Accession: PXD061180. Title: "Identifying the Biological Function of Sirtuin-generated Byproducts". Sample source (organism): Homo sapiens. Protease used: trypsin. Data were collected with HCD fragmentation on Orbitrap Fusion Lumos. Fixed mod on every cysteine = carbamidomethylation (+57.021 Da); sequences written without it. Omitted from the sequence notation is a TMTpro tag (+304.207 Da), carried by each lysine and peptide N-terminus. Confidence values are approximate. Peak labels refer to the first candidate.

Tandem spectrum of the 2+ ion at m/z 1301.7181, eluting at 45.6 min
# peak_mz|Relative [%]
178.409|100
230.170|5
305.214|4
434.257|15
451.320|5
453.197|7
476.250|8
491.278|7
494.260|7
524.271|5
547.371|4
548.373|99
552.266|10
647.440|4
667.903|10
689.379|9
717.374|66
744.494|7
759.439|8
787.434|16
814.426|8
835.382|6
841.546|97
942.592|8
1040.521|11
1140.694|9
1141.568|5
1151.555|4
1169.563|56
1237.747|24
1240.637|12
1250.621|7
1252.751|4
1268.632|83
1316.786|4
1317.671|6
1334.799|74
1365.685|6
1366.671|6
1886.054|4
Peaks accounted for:
ion	m/z
y2	548.37
y5	841.55
b9	1268.63
y10	1334.80
b4	717.37
b8	1169.56
y9	1237.75
b1	434.26
a9	1240.64
b7	1040.52
int. PPEEV	552.27
y10++	667.90
a4	689.38
y8	1140.69
b5	814.43
y6	942.59
b2	491.28
y4	744.49
int. PPPTT	494.26
b9-H2O	1250.62
int. EPPE	453.20
b10	1365.69
a8	1141.57
y1	451.32
b8-H2O	1151.56
whole tag	305.21
y15	1886.05
y10-H2O	1316.79
y3	647.44
Proposed sequence: EGPEPPEEVPPPTTPPVPK (99%)
PTMs: only the fixed ones; Error: +1.1 ppm; Backbone bonds with an ion: 15 of 18; Measured neutral mass: 2601.422 Da